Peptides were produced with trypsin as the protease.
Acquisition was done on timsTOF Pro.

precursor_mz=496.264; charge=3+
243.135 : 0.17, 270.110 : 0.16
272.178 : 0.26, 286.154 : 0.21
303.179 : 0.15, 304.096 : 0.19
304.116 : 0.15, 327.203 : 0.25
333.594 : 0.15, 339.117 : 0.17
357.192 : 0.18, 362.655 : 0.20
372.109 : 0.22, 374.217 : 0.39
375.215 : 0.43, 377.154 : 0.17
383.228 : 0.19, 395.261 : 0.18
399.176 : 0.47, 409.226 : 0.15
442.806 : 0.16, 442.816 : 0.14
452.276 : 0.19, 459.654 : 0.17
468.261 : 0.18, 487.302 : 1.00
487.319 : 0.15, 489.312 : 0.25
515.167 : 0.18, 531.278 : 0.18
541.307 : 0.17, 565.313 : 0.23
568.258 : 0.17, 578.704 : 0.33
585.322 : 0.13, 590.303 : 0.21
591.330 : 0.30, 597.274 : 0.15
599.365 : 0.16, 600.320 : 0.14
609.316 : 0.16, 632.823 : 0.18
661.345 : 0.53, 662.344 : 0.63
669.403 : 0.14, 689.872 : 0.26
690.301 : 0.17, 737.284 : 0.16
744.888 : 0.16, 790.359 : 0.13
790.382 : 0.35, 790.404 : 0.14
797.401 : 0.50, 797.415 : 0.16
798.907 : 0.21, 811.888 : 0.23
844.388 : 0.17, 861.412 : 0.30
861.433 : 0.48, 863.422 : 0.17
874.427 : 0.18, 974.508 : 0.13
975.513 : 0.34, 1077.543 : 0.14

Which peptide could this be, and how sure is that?
NIVWIAEC(+71.04)IAQR
Match confidence: 0.99

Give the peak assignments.
303.179 = y2 | 374.217 = y3 | 487.302 = y4 | 661.345 = y5 | 790.382 = y6 | 861.433 = y7 | 974.508 = y8 | 327.203 = b3 | 286.154 = y2-17 | 357.192 = y3-17 | 844.388 = y7-17

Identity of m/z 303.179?
m/z 303.179 is due to y2, that is, the last 2 residues (QR), charge 1+.

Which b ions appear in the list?
b3.

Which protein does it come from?
V-type proton ATPase subunit d 1 (ATP6V0D1, P61421), residues 328 to 339.

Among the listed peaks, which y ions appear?
y2, y3, y4, y5, y6, y7 and y8.